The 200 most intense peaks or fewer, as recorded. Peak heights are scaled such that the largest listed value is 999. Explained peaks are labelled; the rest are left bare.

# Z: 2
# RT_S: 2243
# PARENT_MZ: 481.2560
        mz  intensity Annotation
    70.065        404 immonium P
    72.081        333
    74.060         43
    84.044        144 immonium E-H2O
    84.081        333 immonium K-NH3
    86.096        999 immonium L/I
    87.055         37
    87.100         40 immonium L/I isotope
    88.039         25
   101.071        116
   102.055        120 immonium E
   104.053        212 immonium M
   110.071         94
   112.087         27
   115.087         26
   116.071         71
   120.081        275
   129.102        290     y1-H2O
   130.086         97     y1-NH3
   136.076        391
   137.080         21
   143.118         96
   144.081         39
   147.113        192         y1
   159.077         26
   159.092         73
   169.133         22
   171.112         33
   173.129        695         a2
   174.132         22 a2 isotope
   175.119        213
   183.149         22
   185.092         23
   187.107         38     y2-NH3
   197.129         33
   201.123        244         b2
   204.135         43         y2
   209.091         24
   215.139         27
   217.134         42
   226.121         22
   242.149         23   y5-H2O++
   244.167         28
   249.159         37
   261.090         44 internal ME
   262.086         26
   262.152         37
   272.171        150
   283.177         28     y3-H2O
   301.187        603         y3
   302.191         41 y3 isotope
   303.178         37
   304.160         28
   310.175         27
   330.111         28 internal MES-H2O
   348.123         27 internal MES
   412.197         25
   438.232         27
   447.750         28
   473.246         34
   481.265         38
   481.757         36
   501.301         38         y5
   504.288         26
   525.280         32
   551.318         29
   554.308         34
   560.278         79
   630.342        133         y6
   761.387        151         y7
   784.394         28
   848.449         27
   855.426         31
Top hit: SLMESLPGK
Estimated confidence: 99%
Calculated mass: 960.4950 Da
Precursor error: +2.5 ppm
Bond coverage: 6 of 8
Source protein: Tumor necrosis factor receptor superfamily member 11B (TNFRSF11B, O00300)
Residues: 297-305
Species: Homo sapiens
Neutral mass: 960.497 Da

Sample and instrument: Sample from Homo sapiens. Sample conditions: material: aortic valve leaflet; extract: 4 M guanidine hydrochloride extract (core matrisome), deglycosylated. Proteins were digested with trypsin. The spectra come from Q Exactive HF, and fragmentation was by HCD.